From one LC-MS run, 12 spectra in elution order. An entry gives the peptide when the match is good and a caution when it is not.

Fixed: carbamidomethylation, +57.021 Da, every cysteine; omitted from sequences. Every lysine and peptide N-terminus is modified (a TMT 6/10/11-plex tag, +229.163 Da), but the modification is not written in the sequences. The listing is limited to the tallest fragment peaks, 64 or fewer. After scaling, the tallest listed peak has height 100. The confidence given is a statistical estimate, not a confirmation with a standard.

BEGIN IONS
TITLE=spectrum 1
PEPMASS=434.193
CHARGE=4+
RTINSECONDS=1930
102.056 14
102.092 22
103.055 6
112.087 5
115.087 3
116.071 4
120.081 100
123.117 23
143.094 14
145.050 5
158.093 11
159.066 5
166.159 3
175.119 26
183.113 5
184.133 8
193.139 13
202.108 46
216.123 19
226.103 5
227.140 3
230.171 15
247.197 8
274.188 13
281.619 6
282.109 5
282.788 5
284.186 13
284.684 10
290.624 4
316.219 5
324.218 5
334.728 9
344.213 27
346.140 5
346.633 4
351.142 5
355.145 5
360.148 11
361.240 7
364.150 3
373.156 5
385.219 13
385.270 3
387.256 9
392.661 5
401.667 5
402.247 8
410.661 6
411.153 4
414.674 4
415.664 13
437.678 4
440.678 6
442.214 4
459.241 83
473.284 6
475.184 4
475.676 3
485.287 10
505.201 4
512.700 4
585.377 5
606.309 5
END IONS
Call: NDFTEEEEAQVR with a calcium ion in place of two protons (+37.947 Da); the site is not settled
Confidence: very likely
Assigned peaks: 102.06 imm E, 112.09 imm R-NH3, 120.08 imm F, 158.09 y(1)-NH3, 175.12 y(1), 230.17 tag ion, 274.19 y(2), 316.22 a(1), 344.21 b(1), 346.14 internal DFT-H2O, 364.15 internal DFT, 385.22 y(3)-NH3, 402.25 y(3), 440.68 y(7)-H2O++, 442.21 b(2)-NH3, 459.24 b(2), 473.28 y(4), 505.20 y(8)-H2O++, 606.31 b(3)

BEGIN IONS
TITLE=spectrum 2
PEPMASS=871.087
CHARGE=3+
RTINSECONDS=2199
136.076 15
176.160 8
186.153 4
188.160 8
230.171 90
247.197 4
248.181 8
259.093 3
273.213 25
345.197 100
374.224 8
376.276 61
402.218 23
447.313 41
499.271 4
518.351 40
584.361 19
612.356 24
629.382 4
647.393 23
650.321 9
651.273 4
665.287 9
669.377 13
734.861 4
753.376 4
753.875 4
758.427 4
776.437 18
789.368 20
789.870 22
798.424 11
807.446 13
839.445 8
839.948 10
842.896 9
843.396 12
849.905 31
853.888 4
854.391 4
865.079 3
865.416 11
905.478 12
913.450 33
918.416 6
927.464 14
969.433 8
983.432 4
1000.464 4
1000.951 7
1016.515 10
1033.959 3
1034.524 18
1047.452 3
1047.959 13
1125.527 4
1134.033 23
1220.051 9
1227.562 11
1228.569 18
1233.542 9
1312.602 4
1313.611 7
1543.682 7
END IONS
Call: DGPLGEDSE(me)RYDEEEEAAK
Confidence: likely
Other candidates: DGPLGED(me)SERYDEEEEAAK [long shot]
Assigned peaks, taking the likeliest candidate: 136.08 imm Y, 230.17 tag ion, 259.09 internal EE, 345.20 b(1), 374.22 a(2), 376.28 y(1), 402.22 b(2), 447.31 y(2), 499.27 b(3), 518.35 y(3), 584.36 a(4), 612.36 b(4), 629.38 y(4)-H2O, 647.39 y(4), 650.32 b(10)++, 669.38 b(5), 734.86 y(10)++, 758.43 y(5)-H2O, 776.44 y(5), 789.37 b(12)++, 789.87 b(12)++ 13C, 798.42 b(6), 849.91 y(12)++, 853.89 b(13)++, 854.39 b(13)++ 13C, 865.08 parent-H2O+++, 865.42 parent-NH3+++, 905.48 y(6), 913.45 b(7), 918.42 b(14)++, 1016.52 y(7)-H2O, 1034.52 y(7), 1047.45 b(16)++, 1125.53 b(9)-H2O, 1134.03 y(18)++, 1312.60 y(9)

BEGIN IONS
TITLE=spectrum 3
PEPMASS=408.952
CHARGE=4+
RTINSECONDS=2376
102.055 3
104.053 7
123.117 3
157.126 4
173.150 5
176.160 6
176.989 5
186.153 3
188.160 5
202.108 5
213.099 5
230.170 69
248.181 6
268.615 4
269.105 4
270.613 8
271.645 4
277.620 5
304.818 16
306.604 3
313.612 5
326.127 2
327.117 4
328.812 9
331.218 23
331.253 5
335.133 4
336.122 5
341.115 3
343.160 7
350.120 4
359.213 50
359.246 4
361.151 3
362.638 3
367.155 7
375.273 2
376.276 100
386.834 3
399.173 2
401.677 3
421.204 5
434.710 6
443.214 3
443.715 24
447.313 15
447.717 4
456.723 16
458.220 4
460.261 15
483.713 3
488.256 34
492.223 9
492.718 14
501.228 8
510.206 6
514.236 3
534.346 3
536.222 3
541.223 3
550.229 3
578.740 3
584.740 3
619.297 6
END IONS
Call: EEMVLDDSAK plus a calcium ion in place of two protons (+37.947 Da), site not determined
Confidence: very likely
Assigned peaks: 102.06 imm E, 104.05 imm M, 230.17 tag ion, 331.22 a(1), 359.21 b(1), 359.25 y(1)-NH3, 376.28 y(1), 401.68 y(5)++, 447.31 y(2), 458.22 y(6)++, 460.26 a(2), 488.26 b(2), 534.35 y(3), 619.30 b(3)

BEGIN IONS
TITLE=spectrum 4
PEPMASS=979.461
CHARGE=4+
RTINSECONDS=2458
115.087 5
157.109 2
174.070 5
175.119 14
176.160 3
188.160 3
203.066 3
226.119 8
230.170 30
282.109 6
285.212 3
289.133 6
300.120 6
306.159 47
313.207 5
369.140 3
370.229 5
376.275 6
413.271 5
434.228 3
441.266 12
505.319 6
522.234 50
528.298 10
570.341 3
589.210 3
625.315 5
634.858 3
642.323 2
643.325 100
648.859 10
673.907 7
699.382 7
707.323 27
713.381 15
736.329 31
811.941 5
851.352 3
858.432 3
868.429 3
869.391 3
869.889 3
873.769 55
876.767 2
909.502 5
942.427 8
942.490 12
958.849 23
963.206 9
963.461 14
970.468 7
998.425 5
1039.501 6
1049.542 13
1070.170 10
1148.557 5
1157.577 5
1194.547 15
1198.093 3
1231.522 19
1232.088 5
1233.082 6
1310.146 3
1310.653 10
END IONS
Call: M(ox)GASDPSDSSDPQVAKEREEEPVFDVDSEMR picked at isotope +1
Confidence: very likely
Assigned peaks: 157.11 y(1)-H2O, 175.12 y(1), 230.17 tag ion, 282.11 internal SDP-H2O, 289.13 y(2)-NH3, 300.12 internal SDP, 306.16 y(2), 370.23 b(2)-CH4SO, 434.23 b(2), 441.27 b(3)-CH4SO, 522.23 y(4), 528.30 b(4)-CH4SO, 589.21 internal PSDSSD, 643.33 b(5)-CH4SO, 707.32 b(5), 736.33 y(6), 851.35 y(7), 869.39 y(14)++, 869.89 y(14)++ 13C, 873.77 y(20)+++, 963.21 parent-CH4SO++++, 963.46 parent-CH4SO++++ 13C, 998.43 y(8), 1194.55 y(10), 1231.52 b(11)-CH4SO, 1310.15 y(20)++, 1310.65 y(20)++ 13C

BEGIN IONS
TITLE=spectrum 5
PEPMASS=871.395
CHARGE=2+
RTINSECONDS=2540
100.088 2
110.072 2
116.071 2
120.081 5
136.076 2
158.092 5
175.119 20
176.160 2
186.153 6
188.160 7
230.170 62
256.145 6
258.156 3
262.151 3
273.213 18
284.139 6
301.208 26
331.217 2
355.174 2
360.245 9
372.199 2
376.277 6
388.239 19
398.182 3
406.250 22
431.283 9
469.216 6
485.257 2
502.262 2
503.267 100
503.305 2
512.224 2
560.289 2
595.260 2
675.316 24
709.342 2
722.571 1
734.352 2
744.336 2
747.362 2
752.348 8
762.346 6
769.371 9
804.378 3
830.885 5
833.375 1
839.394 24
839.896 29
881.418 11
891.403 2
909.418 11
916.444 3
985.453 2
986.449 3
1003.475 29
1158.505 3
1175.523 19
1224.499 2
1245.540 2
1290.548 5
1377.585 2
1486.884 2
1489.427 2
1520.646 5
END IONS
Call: ASN(deam)GDSFPWNNM(ox)R
Confidence: toss-up
Other candidates: ASN(deam)GDSFPW(ox)NNMR [long shot]; ASN(deam)GDSFP(ox)WNNMR [long shot]
Assigned peaks, taking the likeliest candidate: 120.08 imm F, 158.09 y(1)-NH3, 175.12 y(1), 230.17 tag ion, 256.15 internal PW-CO, 258.16 y(2)-CH4SO, 273.21 a(1), 284.14 internal PW, 301.21 b(1), 360.25 a(2), 372.20 y(3)-CH4SO, 388.24 b(2), 398.18 internal PWN, 485.26 b(3)-H2O, 503.27 b(3), 512.22 internal PWNN, 560.29 b(4), 675.32 b(5), 734.35 a(6), 744.34 b(6)-H2O, 762.35 b(6), 769.37 y(6)-CH4SO, 833.38 y(6), 839.39 parent-CH4SO++, 839.90 parent-CH4SO++ 13C, 881.42 a(7), 891.40 b(7)-H2O, 909.42 b(7), 916.44 y(7)-CH4SO, 1003.48 y(8)-CH4SO, 1175.52 b(9)-NH3, 1290.55 y(11)-CH4SO, 1377.59 y(12)-CH4SO

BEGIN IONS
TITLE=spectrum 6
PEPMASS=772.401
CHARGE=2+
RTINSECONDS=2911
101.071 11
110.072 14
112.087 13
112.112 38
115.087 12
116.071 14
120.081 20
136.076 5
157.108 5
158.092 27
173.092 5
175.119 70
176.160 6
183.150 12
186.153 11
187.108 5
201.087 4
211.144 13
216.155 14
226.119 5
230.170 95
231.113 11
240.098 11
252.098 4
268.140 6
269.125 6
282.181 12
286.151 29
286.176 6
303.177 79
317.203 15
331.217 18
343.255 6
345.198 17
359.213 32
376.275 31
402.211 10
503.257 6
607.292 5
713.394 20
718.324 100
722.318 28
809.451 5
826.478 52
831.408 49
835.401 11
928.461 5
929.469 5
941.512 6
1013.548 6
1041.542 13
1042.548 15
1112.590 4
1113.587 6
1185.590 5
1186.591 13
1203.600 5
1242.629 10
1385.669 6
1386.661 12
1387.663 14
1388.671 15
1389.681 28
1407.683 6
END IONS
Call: EFD(-h2o)DLPLAEQR
Confidence: likely
Other candidates: EFDD(-h2o)LPLAEQR [long shot]
Assigned peaks, taking the likeliest candidate: 101.07 imm Q, 112.09 imm R-NH3, 120.08 imm F, 157.11 y(1)-H2O, 158.09 y(1)-NH3, 173.09 internal AE-CO, 175.12 y(1), 183.15 internal LP-CO, 201.09 internal AE, 211.14 internal LP, 230.17 tag ion, 282.18 internal PLA, 286.15 y(2)-NH3, 303.18 y(2), 331.22 a(1), 359.21 b(1), 503.26 y(4), 713.39 y(6), 718.32 b(4), 809.45 y(7)-NH3, 826.48 y(7), 831.41 b(5), 928.46 b(6), 929.47 b(6) 13C, 941.51 y(8), 1013.55 a(7), 1041.54 b(7), 1042.55 b(7) 13C, 1112.59 b(8), 1113.59 b(8) 13C, 1185.59 y(10)

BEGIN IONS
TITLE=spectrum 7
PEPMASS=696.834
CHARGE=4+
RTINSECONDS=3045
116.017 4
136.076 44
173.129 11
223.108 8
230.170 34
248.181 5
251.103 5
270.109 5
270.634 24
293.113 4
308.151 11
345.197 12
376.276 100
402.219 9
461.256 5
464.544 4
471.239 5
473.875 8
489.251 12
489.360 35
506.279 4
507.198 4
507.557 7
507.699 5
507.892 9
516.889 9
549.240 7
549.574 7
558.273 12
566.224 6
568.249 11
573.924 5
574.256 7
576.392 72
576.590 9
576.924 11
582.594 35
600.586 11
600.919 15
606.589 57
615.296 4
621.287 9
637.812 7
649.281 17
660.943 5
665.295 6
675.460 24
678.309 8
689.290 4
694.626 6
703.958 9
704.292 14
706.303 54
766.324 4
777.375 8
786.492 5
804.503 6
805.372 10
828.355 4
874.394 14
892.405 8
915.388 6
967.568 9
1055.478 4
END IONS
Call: DGSCGVSYVVQEPGDYEVSIK plus a calcium ion in place of two protons (+37.947 Da), site not determined
Confidence: very likely
Assigned peaks: 136.08 imm Y, 223.11 internal SY-CO, 230.17 tag ion, 251.10 internal SY, 293.11 internal YE, 345.20 b(1), 376.28 y(1), 402.22 b(2), 461.26 a(3), 471.24 b(3)-H2O, 489.25 b(3), 489.36 y(2), 576.39 y(3), 621.29 a(4), 637.81 y(9)++, 649.28 b(4), 675.46 y(4), 678.31 a(5), 706.30 b(5), 777.38 a(6), 786.49 y(5)-H2O, 804.50 y(5), 805.37 b(6), 874.39 b(7)-H2O, 892.41 b(7), 967.57 y(6)

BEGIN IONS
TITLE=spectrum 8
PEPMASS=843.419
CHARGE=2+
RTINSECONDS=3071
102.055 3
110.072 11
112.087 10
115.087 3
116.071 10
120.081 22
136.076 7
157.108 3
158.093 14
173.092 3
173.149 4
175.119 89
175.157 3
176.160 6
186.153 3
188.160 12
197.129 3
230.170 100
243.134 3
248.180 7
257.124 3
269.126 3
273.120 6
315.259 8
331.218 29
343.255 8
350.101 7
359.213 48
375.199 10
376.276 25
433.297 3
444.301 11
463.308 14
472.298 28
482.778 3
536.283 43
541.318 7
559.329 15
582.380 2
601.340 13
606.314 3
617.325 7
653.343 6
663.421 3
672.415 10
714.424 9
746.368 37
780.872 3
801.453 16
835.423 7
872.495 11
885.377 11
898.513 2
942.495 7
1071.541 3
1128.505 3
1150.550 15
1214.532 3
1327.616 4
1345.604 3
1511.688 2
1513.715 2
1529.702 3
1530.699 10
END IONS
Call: EISLEAM(diox)DFVDR
Confidence: very likely
Assigned peaks: 102.06 imm E, 112.09 imm R-NH3, 120.08 imm F, 157.11 y(1)-H2O, 158.09 y(1)-NH3, 175.12 y(1), 230.17 tag ion, 243.13 internal LE, 273.12 y(2)-NH3, 331.22 a(1), 350.10 internal AM(diox)D, 359.21 b(1), 444.30 a(2), 472.30 b(2), 536.28 y(4), 541.32 b(3)-H2O, 559.33 b(3), 672.42 b(4), 801.45 b(5), 872.50 b(6), 885.38 y(7), 1150.55 b(8), 1214.53 y(10), 1327.62 y(11)

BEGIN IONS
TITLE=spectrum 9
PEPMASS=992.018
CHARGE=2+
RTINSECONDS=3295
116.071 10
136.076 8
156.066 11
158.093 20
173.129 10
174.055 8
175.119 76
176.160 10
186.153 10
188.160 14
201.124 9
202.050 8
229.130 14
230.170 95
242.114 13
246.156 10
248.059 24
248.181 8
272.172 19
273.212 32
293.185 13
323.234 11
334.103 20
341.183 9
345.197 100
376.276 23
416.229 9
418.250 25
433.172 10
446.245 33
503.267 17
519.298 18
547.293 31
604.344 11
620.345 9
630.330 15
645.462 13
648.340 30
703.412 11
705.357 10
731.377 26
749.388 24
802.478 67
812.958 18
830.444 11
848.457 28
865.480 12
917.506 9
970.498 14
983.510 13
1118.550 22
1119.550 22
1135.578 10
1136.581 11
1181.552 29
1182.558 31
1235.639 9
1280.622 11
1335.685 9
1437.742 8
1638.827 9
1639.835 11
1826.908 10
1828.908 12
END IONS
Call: DTTTTVW(diox)DVVSATVAR
Confidence: very likely
Assigned peaks: 158.09 y(1)-NH3, 173.13 internal TV-CO, 175.12 y(1), 201.12 internal TV, 229.13 y(2)-NH3, 230.17 tag ion, 246.16 y(2), 334.10 internal W(diox)D, 345.20 b(1), 418.25 a(2), 433.17 internal VW(diox)D, 446.25 b(2), 519.30 a(3), 547.29 b(3), 604.34 y(6), 620.35 a(4), 630.33 b(4)-H2O, 648.34 b(4), 703.41 y(7), 731.38 b(5)-H2O, 749.39 b(5), 802.48 y(8), 830.44 b(6)-H2O, 848.46 b(6), 917.51 y(9), 983.51 parent-NH3++, 1118.55 y(10)-NH3, 1119.55 y(10)-NH3 13C, 1135.58 y(10), 1136.58 y(10) 13C, 1181.55 b(8), 1182.56 b(8) 13C, 1280.62 b(9), 1335.69 y(12)

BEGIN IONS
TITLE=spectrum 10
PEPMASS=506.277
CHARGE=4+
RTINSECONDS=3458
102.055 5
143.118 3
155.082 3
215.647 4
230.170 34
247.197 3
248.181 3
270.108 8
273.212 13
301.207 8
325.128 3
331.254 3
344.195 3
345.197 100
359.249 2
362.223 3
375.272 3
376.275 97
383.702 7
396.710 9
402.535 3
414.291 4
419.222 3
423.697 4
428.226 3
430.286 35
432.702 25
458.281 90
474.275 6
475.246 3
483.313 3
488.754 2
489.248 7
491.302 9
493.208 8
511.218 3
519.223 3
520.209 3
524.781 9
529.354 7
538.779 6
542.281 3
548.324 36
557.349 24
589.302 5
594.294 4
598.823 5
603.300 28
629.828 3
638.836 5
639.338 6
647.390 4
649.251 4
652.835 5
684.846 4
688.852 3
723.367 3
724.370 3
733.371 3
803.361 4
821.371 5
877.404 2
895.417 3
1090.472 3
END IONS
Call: no peptide assigned

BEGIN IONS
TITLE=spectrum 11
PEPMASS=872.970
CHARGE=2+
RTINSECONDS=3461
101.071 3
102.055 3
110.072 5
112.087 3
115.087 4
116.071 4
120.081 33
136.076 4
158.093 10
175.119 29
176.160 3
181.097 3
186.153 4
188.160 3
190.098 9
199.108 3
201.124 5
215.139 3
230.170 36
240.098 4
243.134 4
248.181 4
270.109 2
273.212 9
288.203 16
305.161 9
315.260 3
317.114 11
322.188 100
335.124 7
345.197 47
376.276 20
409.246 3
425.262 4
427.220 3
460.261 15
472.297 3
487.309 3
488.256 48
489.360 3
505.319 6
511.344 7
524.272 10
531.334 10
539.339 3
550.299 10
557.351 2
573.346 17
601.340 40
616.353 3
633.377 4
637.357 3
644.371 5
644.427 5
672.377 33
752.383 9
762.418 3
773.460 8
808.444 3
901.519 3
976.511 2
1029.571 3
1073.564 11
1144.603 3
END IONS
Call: DE(me)LAPPTLDLDFR
Confidence: very likely
Assigned peaks: 112.09 imm R-NH3, 120.08 imm F, 158.09 y(1)-NH3, 175.12 y(1), 181.10 internal PT-H2O, 199.11 internal PT, 215.14 internal TL, 230.17 tag ion, 305.16 y(2)-NH3, 322.19 y(2), 345.20 b(1), 409.25 internal PPTL, 427.22 internal PTLD, 460.26 a(2), 488.26 b(2), 524.27 internal PPTLD, 550.30 y(4), 573.35 a(3), 601.34 b(3), 637.36 internal PPTLDL, 672.38 b(4), 976.51 y(8), 1073.56 y(9), 1144.60 y(10)

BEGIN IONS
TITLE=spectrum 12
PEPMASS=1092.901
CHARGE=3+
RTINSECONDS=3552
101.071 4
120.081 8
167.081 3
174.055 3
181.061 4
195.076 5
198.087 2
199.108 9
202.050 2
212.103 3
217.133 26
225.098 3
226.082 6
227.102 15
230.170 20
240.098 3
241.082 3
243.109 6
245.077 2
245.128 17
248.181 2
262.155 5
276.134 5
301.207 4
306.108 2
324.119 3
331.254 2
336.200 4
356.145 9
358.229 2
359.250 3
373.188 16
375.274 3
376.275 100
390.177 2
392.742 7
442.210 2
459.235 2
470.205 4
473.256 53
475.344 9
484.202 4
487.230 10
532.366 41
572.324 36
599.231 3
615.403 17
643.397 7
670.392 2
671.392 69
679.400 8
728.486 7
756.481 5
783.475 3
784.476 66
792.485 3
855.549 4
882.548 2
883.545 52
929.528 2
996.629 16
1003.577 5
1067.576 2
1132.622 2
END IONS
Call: AGDVVLVIPFQNPEEQDEGW(diox)LM(ox)GVK
Confidence: very likely
Assigned peaks: 101.07 imm Q, 120.08 imm F, 199.11 internal PE-CO, 212.10 internal NP, 217.13 internal PF-CO, 227.10 internal PE, 230.17 tag ion, 243.11 internal QN, 245.08 internal DE, 245.13 internal PF, 276.13 internal FQ, 301.21 b(1), 356.15 internal PEE, 358.23 b(2), 359.25 y(1)-NH3, 373.19 internal PFQ, 376.28 y(1), 390.18 internal FQN, 473.26 b(3), 475.34 y(2), 484.20 internal PEEQ, 487.23 internal PFQN, 532.37 y(3), 572.32 b(4), 599.23 internal PEEQD, 615.40 y(4)-CH4SO, 643.40 a(5), 671.39 b(5), 679.40 y(4), 728.49 y(5)-CH4SO, 756.48 a(6), 784.48 b(6), 792.49 y(5), 855.55 a(7), 883.55 b(7), 996.63 b(8), 1003.58 y(7)-CH4SO, 1067.58 y(7), 1132.62 y(8)-CH4SO

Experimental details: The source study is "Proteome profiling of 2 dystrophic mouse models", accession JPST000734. Sample: Mus musculus. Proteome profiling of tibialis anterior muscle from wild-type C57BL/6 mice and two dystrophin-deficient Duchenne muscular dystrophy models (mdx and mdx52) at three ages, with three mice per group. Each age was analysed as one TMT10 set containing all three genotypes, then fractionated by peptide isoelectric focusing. Peptides were generated by digestion with trypsin. Measured on Q Exactive (HCD).